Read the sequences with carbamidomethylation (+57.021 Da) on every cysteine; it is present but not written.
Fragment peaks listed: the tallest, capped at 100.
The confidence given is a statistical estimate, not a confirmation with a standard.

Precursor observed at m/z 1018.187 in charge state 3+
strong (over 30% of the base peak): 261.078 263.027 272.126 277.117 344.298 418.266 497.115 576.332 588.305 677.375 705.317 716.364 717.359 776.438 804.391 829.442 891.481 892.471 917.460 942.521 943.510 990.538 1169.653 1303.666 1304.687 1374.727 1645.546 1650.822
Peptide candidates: {"AAEFSAGAVIAVESVFEAGQQVDVTGTTIGK": 0.75, "AAEFAAGSVIAVESVFEAGQQVDVTGTTIGK": 0.15}
More than one peptide fits the precursor and some of the fragments.
Explained peaks, assuming the first: b3 272.126 | int EF 277.117 | y4 418.266 | y6 576.332 | y7 677.375 | b8 705.317 | y8 776.438 | b9 804.391 | y9 891.481 | b10 917.460 | y10 990.538 | b14 1303.666 | y14 1374.727 | y16 1650.822

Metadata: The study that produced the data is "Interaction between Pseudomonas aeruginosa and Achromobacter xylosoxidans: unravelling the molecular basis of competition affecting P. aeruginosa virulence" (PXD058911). The study covers Pseudomonas aeruginosa and Achromobacter xylosoxidans. The protein sample was treated with trypsin for digestion. Data were collected on Q Exactive HF.